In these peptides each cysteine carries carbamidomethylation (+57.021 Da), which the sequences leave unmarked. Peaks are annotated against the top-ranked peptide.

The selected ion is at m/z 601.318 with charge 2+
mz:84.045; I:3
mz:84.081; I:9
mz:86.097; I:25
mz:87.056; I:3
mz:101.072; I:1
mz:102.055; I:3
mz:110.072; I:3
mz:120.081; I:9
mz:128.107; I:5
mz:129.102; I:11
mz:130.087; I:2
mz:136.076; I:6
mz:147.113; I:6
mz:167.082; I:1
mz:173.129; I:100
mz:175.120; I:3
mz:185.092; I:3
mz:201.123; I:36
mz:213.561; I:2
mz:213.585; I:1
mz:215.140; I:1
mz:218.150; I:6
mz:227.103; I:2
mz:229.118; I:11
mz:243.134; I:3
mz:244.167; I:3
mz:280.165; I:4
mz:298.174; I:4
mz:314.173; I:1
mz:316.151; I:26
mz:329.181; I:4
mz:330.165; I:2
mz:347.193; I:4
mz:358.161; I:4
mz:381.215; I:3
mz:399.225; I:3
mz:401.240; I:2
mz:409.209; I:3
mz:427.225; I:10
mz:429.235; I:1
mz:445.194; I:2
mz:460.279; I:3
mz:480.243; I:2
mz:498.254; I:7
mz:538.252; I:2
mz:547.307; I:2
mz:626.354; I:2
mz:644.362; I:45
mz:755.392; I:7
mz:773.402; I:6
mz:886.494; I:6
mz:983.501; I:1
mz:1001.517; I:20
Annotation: y_1 +K (147.113), y_2 +A (218.150), y_3 +E (347.193), y_4 +L (460.279), y_5 +S (547.307), y_6 +P (644.362), y_7 +E (773.402), y_8 +L (886.494), y_9 +D (1001.517), b_2 +SI (201.123), b_3 +D (316.151), b_4 +L (429.235), y_1-H2O (129.102), y_1-NH3 (130.087), y_3-H2O (329.181), y_3-NH3 (330.165), y_6-H2O (626.354), y_6-NH3++ (314.173), y_7-H2O (755.392), y_9-H2O (983.501), a_2 (173.129), a_4 (401.240), PS-H2O internal (167.082), PS internal (185.092), LE-CO internal (215.140), EP internal (227.103), ID internal (229.118), LE internal (243.134), PSL-H2O internal (280.165), PSL internal (298.174), DLE internal (358.161), PSLEA internal (498.254), imm(E-H2O) (84.045), imm(K-NH3) (84.081), imm(L/I) (86.097), imm(E) (102.055)
Top hit: SIDLEPSLEAK
Match confidence: confident, 99%
Modified residues: none
Elemental formula: C52H88N12O20
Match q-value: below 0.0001

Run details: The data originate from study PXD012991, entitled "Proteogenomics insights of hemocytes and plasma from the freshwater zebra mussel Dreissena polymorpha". The sample is from Dreissena polymorpha. Digestion was done with trypsin. Mass spectrometer used: Q Exactive.